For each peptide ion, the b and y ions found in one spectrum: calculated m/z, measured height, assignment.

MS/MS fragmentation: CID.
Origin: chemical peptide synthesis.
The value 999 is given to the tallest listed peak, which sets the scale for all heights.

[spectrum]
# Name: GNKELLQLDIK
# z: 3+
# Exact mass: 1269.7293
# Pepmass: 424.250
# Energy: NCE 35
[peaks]
peak 130.602 14 y(2)(2+)
peak 147.113 32 y(1)
peak 172.072 52 b(2)
peak 215.108 3 b(4)(2+)
peak 244.658 39 y(4)(2+)
peak 260.197 402 y(2)
peak 271.650 49 b(5)(2+)
peak 300.167 163 b(3)
peak 328.192 698 b(6)(2+)
peak 365.229 156 y(6)(2+)
peak 375.224 244 y(3)
peak 392.222 545 b(7)(2+)
peak 429.209 30 b(4)
peak 448.764 61 b(8)(2+)
peak 486.292 27 y(8)(2+)
peak 488.308 799 y(4)
peak 506.277 293 b(9)(2+)
peak 542.293 302 b(5)
peak 550.340 278 y(9)(2+)
peak 562.819 36 b(10)(2+)
peak 607.361 24 y(10)(2+)
peak 616.366 999 y(5)
peak 655.377 223 b(6)
peak 729.451 40 y(6)
peak 783.436 42 b(7)
peak 842.535 2 y(7)
peak 896.520 1 b(8)
peak 971.577 1 y(8)
peak 1011.547 5 b(9)

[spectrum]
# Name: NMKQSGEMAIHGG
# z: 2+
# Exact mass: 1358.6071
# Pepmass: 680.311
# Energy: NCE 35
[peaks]
peak 246.091 56 b(2)
peak 270.120 355 y(3)
peak 293.144 2 y(6)(2+)
peak 374.186 53 b(3)
peak 383.204 72 y(4)
peak 386.176 10 y(8)(2+)
peak 388.174 5 b(7)(2+)
peak 454.241 127 y(5)
peak 489.213 180 b(9)(2+)
peak 493.722 32 y(10)(2+)
peak 502.244 221 b(4)
peak 545.755 65 b(10)(2+)
peak 557.769 901 y(11)(2+)
peak 585.281 207 y(6)
peak 589.276 125 b(5)
peak 614.284 999 b(11)(2+)
peak 623.289 265 y(12)(2+)
peak 642.795 368 b(12)(2+)
peak 646.298 49 b(6)
peak 714.324 73 y(7)
peak 771.345 216 y(8)
peak 775.340 95 b(7)
peak 858.377 539 y(9)
peak 906.381 99 b(8)
peak 977.418 125 b(9)
peak 986.436 372 y(10)
peak 1090.502 464 b(10)
peak 1114.531 205 y(11)
peak 1227.561 2 b(11)
peak 1245.571 2 y(12)

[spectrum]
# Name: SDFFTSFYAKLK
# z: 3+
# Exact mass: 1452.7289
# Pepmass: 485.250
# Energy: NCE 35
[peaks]
peak 147.113 2 y(1)
peak 203.066 159 b(2)
peak 230.168 1 y(4)(2+)
peak 260.197 5 y(2)
peak 311.700 12 y(5)(2+)
peak 350.135 61 b(3)
peak 385.234 37 y(6)(2+)
peak 388.292 6 y(3)
peak 428.750 45 y(7)(2+)
peak 459.329 34 y(4)
peak 479.274 123 y(8)(2+)
peak 497.203 12 b(4)
peak 552.808 282 y(9)(2+)
peak 597.777 12 b(10)(2+)
peak 598.251 8 b(5)
peak 622.392 35 y(5)
peak 626.342 999 y(10)(2+)
peak 654.319 2 b(11)(2+)
peak 683.856 115 y(11)(2+)
peak 685.283 21 b(6)
peak 769.461 32 y(6)
peak 832.351 3 b(7)
peak 856.493 9 y(7)
peak 957.540 6 y(8)
peak 995.415 1 b(8)
peak 1104.609 1 y(9)

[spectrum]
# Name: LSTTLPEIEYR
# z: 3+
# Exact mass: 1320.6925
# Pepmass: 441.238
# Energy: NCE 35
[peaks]
peak 175.119 37 y(1)
peak 201.123 61 b(2)
peak 234.116 57 y(3)(2+)
peak 290.658 475 y(4)(2+)
peak 302.171 3 b(3)
peak 338.182 195 y(2)
peak 355.179 23 y(5)(2+)
peak 403.706 999 y(6)(2+)
peak 460.248 121 y(7)(2+)
peak 467.225 608 y(3)
peak 510.772 14 y(8)(2+)
peak 516.303 210 b(5)
peak 561.295 618 y(9)(2+)
peak 580.309 317 y(4)
peak 613.356 11 b(6)
peak 709.352 55 y(5)
peak 742.398 84 b(7)
peak 806.404 25 y(6)
peak 855.482 4 b(8)
peak 984.525 1 b(9)

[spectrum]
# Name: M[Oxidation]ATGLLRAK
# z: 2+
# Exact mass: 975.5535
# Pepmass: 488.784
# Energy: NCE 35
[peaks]
peak 147.113 51 y(1)
peak 218.150 77 y(2)
peak 219.080 691 b(2)
peak 244.171 18 y(4)(2+)
peak 300.713 21 y(5)(2+)
peak 320.127 116 b(3)
peak 329.224 33 y(6)(2+)
peak 374.251 284 y(3)
peak 377.149 47 b(4)
peak 379.748 427 y(7)(2+)
peak 380.213 427 b(7)(2+)
peak 415.266 179 y(8)(2+)
peak 415.731 179 b(8)(2+)
peak 600.419 198 y(5)
peak 603.317 39 b(6)
peak 657.441 999 y(6)
peak 758.488 986 y(7)
peak 759.418 443 b(7)
peak 829.525 122 y(8)
peak 830.455 250 b(8)

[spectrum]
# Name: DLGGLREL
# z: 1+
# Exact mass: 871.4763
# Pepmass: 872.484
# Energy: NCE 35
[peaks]
peak 261.145 1 y(2)
peak 286.140 2 b(3)
peak 343.161 10 b(4)
peak 417.246 6 y(3)
peak 456.245 14 b(5)
peak 530.330 6 y(4)
peak 587.351 8 y(5)
peak 612.346 64 b(6)
peak 644.373 80 y(6)
peak 741.389 65 b(7)
peak 757.457 999 y(7)

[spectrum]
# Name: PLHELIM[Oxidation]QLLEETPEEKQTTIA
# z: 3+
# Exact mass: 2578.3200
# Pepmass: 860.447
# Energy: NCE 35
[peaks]
peak 304.187 9 y(3)
peak 331.198 6 y(6)(2+)
peak 348.203 6 b(3)
peak 405.234 6 y(4)
peak 425.728 6 b(7)(2+)
peak 460.240 2 y(8)(2+)
peak 477.246 5 b(4)
peak 489.758 16 b(8)(2+)
peak 508.767 53 y(9)(2+)
peak 533.293 14 y(5)
peak 546.299 57 b(9)(2+)
peak 559.290 15 y(10)(2+)
peak 590.330 27 b(5)
peak 602.842 89 b(10)(2+)
peak 661.388 35 y(6)
peak 667.363 113 b(11)(2+)
peak 688.333 53 y(12)(2+)
peak 703.414 23 b(6)
peak 731.884 258 b(12)(2+)
peak 782.408 999 b(13)(2+)
peak 790.430 36 y(7)
peak 801.417 41 y(14)(2+)
peak 850.449 16 b(7)
peak 895.456 51 b(15)(2+)
peak 919.473 13 y(8)
peak 978.508 19 b(8)
peak 1016.526 277 y(9)
peak 1052.048 9 y(18)(2+)
peak 1091.592 28 b(9)
peak 1116.569 14 y(19)(2+)
peak 1117.573 51 y(10)
peak 1185.099 8 y(20)(2+)
peak 1204.676 29 b(10)
peak 1241.641 6 y(21)(2+)
peak 1246.616 13 y(11)
peak 1333.718 11 b(11)
peak 1375.659 14 y(12)
peak 1462.761 18 b(12)
peak 1488.743 3 y(13)
peak 1563.809 26 b(13)
peak 1601.827 2 y(14)
peak 1789.904 2 b(15)

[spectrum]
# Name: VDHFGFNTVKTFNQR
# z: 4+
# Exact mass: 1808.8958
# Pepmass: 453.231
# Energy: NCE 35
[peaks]
peak 175.119 15 y(1)
peak 209.114 24 y(3)(2+)
peak 215.103 39 b(2)
peak 250.119 7 b(4)(2+)
peak 265.149 9 y(6)(3+)
peak 278.629 14 b(5)(2+)
peak 282.648 11 y(4)(2+)
peak 298.171 20 y(7)(3+)
peak 303.178 90 y(2)
peak 331.854 86 y(8)(3+)
peak 333.172 35 y(5)(2+)
peak 352.162 296 b(3)
peak 352.164 296 b(6)(2+)
peak 369.868 126 y(9)(3+)
peak 397.219 386 y(6)(2+)
peak 409.185 182 b(7)(2+)
peak 416.212 5 b(11)(3+)
peak 417.220 116 y(3)
peak 418.891 42 y(10)(3+)
peak 437.898 186 y(11)(3+)
peak 446.754 540 y(7)(2+)
peak 459.709 215 b(8)(2+)
peak 465.235 5 b(12)(3+)
peak 486.921 94 y(12)(3+)
peak 497.277 999 y(8)(2+)
peak 499.230 47 b(4)
peak 503.249 21 b(13)(3+)
peak 509.243 19 b(9)(2+)
peak 532.607 42 y(13)(3+)
peak 554.299 613 y(9)(2+)
peak 556.251 142 b(5)
peak 564.289 40 y(4)
peak 570.950 272 y(14)(3+)
peak 573.291 12 b(10)(2+)
peak 623.814 30 b(11)(2+)
peak 627.833 34 y(10)(2+)
peak 656.344 18 y(11)(2+)
peak 665.337 65 y(5)
peak 697.349 16 b(12)(2+)
peak 703.320 231 b(6)
peak 729.878 9 y(12)(2+)
peak 754.370 14 b(13)(2+)
peak 793.432 16 y(6)
peak 798.408 2 y(13)(2+)
peak 817.363 73 b(7)
peak 818.399 39 b(14)(2+)
peak 892.500 1 y(7)
peak 918.410 8 b(8)
peak 993.548 1 y(8)
peak 1017.479 2 b(9)

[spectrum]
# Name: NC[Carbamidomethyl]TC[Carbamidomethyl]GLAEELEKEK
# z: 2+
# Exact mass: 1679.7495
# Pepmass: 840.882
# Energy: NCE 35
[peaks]
peak 275.081 175 b(2)
peak 276.155 76 y(2)
peak 376.129 52 b(3)
peak 404.250 210 y(3)
peak 488.253 24 y(8)(2+)
peak 533.293 146 y(4)
peak 536.159 56 b(4)
peak 573.306 30 y(10)(2+)
peak 593.181 51 b(5)
peak 646.377 258 y(5)
peak 653.321 163 y(11)(2+)
peak 703.308 38 b(12)(2+)
peak 703.845 414 y(12)(2+)
peak 706.265 148 b(6)
peak 767.829 65 b(13)(2+)
peak 775.420 439 y(6)
peak 777.302 225 b(7)
peak 783.861 519 y(13)(2+)
peak 904.462 408 y(7)
peak 906.344 87 b(8)
peak 975.499 999 y(8)
peak 1035.387 128 b(9)
peak 1088.583 219 y(9)
peak 1145.605 740 y(10)
peak 1148.471 76 b(10)
peak 1277.514 144 b(11)
peak 1305.635 555 y(11)
peak 1405.609 39 b(12)
peak 1406.683 593 y(12)
peak 1534.651 152 b(13)
peak 1566.714 1 y(13)

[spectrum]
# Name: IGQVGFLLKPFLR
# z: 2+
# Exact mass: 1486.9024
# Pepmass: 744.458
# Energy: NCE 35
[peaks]
peak 288.203 13 y(2)
peak 299.171 144 b(3)
peak 387.255 20 y(6)(2+)
peak 398.240 47 b(4)
peak 435.271 20 y(3)
peak 443.797 13 y(7)(2+)
peak 455.261 26 b(5)
peak 478.800 1 b(9)(2+)
peak 517.331 25 y(8)(2+)
peak 527.326 8 b(10)(2+)
peak 532.324 999 y(4)
peak 545.842 182 y(9)(2+)
peak 595.376 250 y(10)(2+)
peak 602.330 99 b(6)
peak 657.403 10 b(12)(2+)
peak 659.406 141 y(11)(2+)
peak 660.419 565 y(5)
peak 687.916 237 y(12)(2+)
peak 715.414 165 b(7)
peak 773.503 561 y(6)
peak 828.498 147 b(8)
peak 886.587 415 y(7)
peak 956.593 91 b(9)
peak 1033.656 232 y(8)
peak 1053.646 12 b(10)
peak 1090.677 690 y(9)
peak 1189.746 127 y(10)
peak 1200.714 8 b(11)
peak 1313.798 50 b(12)
peak 1317.804 5 y(11)
peak 1374.826 1 y(12)